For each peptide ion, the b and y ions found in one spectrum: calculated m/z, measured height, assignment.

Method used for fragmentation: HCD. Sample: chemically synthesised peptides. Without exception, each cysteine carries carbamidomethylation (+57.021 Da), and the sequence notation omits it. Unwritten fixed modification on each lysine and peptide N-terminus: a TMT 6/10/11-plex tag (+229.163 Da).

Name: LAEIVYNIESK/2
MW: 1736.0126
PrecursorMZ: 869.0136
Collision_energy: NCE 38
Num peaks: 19
343.254 519 b1
376.276 270 y1
414.291 360 b2
463.308 500 y2
543.334 999 b3
592.350 280 y3
656.418 569 b4
705.434 130 y4
755.486 400 b5
819.477 170 y5
918.550 140 b6
982.541 220 y6
1032.593 130 b7
1081.609 130 y7
1145.677 50 b8
1194.693 60 y8
1274.719 30 b9
1323.736 30 y9
1394.773 50 y10

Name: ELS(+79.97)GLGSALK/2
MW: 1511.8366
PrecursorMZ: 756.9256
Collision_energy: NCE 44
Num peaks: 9
359.213 999 b1
376.276 719 y1
472.297 240 b2
489.360 270 y2
560.397 150 y3
647.429 90 y4
704.450 200 y5
817.534 40 y6
874.556 60 y7

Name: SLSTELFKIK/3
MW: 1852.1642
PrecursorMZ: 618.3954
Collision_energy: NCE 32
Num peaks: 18
317.202 325 b1
376.276 743 y1
423.812 232 y3^2
430.286 232 b2
489.360 511 y2
497.347 372 y4^2
517.318 163 b3
553.889 906 y5^2
668.934 302 y7^2
682.913 999 b8^2
712.450 558 y8^2
739.455 813 b9^2
747.409 581 b5
768.992 627 y9^2
846.618 139 y3
860.493 279 b6
993.686 186 y4
1007.561 163 b7

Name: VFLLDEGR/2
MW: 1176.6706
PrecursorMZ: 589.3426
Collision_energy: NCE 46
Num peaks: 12
175.119 669 y1
232.140 919 y2
329.239 759 b1
361.183 999 y3
476.210 80 y4
476.307 739 b2
589.294 40 y5
589.391 360 b3
702.378 30 y6
702.475 40 b4
817.502 110 b5
849.446 70 y7